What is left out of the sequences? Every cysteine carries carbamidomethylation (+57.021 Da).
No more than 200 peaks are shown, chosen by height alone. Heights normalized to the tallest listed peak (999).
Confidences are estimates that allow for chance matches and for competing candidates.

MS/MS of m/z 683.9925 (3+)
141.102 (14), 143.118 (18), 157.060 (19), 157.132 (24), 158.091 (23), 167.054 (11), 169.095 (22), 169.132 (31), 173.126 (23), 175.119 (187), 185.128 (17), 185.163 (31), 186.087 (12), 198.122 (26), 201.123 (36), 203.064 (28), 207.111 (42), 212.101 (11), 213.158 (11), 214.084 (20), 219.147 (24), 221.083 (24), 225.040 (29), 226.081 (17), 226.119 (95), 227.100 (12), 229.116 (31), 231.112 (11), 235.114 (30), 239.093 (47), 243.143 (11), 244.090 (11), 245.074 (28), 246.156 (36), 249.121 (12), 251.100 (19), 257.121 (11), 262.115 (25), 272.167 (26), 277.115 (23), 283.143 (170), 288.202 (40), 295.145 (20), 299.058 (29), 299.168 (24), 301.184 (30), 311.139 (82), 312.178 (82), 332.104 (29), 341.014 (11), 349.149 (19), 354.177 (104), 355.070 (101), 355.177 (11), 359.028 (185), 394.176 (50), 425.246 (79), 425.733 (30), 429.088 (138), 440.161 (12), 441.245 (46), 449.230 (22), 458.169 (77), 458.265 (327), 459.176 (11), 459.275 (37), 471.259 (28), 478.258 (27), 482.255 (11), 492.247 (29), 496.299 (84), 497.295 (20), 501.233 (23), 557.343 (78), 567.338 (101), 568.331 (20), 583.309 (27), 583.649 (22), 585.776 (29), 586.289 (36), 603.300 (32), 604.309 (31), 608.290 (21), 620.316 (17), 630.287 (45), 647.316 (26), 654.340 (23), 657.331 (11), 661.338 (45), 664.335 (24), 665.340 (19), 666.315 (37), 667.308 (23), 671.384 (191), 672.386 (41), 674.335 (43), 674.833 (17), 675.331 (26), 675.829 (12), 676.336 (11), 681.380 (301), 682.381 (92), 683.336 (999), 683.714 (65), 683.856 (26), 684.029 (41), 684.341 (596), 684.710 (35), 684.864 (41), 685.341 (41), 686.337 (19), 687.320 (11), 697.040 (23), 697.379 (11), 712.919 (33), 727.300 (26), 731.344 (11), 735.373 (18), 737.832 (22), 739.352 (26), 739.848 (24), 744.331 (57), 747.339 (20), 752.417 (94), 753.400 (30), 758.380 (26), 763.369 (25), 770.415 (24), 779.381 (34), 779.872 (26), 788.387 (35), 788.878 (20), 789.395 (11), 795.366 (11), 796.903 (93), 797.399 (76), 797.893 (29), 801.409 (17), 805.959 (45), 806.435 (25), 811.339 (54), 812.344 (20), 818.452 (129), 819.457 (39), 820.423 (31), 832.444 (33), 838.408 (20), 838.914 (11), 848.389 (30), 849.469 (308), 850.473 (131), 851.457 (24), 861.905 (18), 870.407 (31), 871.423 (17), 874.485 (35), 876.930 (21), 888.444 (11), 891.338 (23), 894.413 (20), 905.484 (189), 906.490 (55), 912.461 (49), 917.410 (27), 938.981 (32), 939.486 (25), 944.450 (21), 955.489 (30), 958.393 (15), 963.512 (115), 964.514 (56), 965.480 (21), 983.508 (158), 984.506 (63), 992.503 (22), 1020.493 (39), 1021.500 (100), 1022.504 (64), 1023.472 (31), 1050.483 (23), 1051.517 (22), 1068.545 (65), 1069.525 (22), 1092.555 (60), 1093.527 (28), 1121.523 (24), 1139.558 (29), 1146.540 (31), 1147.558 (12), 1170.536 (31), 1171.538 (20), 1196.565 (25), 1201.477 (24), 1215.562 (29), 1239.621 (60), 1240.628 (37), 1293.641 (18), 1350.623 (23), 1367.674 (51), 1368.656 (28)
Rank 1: YFM[+15.9949]PQQFENPANAAIHR
Posterior probability: 99%
Modified residues: oxidation on M3; Calculated mass: 2048.9527 Da; Backbone bonds with an ion: 13 of 16; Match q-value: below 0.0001; Taxon: Frankia alni; Neutral mass: 2048.956 Da; Residues the ladder does not order: Y1-F2, P4-Q5, A14-I15
Fragment annotation:
849.469: y8
681.380: y6
175.119: y1
283.143: a2
850.473: y8 isotope
963.512: y9
354.177: int PQQ
567.338: y5
752.417: y7
796.903: y14 2+
682.381: y6 isotope
496.299: y4
312.178: y2
311.139: b2
797.399: y14 2+ isotope
1092.555: y10
1239.621: y11
744.331: int PQQFEN
964.514: y9 isotope
811.339: b6
1367.674: y12
394.176: b3-CH4SO
630.287: int PQQFE
1240.628: y11 isotope
788.387: y14-NH3 2+
832.444: y8-NH3
158.091: y1-NH3
894.413: b7-CH4SO
812.344: b6 isotope
861.905: y15-NH3 2+
620.316: y11 2+
440.161: b3-H2O
482.255: y9 2+
355.177: int PQQ isotope
Probably co-isolated: LGQPHAGPPGAYSFNVPSVR, charge 3, m/z 684.36; its peaks: y5 557.343, b7 661.338, y6 671.384, y7 818.452, y8 905.484, b11 983.508, y9 1068.545

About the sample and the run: Species of origin: Frankia alni ACN14a. Sample details: strain: ACN14a. The sample was digested using trypsin. These spectra were measured on Q Exactive.